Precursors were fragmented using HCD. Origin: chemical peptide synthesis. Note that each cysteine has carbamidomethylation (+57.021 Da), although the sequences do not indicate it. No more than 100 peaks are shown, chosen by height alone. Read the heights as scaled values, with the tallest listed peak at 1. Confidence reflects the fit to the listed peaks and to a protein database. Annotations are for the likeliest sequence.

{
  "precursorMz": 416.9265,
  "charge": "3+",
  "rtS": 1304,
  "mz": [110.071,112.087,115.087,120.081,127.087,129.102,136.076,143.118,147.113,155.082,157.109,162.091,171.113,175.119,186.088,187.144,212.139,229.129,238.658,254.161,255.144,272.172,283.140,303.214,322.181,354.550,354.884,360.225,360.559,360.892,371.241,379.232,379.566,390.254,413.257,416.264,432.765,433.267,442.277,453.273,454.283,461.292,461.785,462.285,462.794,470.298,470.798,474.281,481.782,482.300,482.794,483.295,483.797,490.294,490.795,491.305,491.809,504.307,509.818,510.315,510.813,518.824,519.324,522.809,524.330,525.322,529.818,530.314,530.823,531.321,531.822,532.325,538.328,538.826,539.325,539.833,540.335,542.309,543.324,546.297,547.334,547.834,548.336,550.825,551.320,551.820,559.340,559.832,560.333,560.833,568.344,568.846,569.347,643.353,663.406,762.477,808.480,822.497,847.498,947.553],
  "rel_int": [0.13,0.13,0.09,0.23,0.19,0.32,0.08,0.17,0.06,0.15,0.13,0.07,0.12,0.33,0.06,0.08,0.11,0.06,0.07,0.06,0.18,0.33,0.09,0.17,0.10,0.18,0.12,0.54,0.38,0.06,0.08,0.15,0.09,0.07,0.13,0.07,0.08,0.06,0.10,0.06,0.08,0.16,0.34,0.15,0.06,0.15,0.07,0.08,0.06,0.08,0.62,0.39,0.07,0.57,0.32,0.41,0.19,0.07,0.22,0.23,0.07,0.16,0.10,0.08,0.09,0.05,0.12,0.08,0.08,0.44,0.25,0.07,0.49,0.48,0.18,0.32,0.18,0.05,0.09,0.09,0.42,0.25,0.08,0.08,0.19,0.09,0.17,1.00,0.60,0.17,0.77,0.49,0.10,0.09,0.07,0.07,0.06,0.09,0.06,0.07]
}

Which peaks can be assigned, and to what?
112.087 R-NH3 immonium, 143.118 a2, 157.109 y1-H2O, 171.113 b2, 175.119 y1, 254.161 y2-H2O, 255.144 y2-NH3, 272.172 y2, 283.140 internal PGQ, 360.225 y9+++, 360.559 y9+++ M+1, 360.892 y9+++ M+2, 379.232 y10+++, 379.566 y10+++ M+1, 390.254 y6-NH3++, 454.283 y7-NH3++, 482.794 y8-NH3++, 483.295 y8-NH3++ M+1, 483.797 y8-NH3++ M+2, 491.305 y8++, 491.809 y8++ M+1, 524.330 y4-NH3, 531.321 y9-NH3++, 531.822 y9-NH3++ M+1, 532.325 y9-NH3++ M+2, 559.832 y10-NH3++, 560.333 y10-NH3++ M+1, 560.833 y10-NH3++ M+2, 568.344 y10++, 568.846 y10++ M+1, 569.347 y10++ M+2

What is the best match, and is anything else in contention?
{"LGPGQVRLRPR": "high"}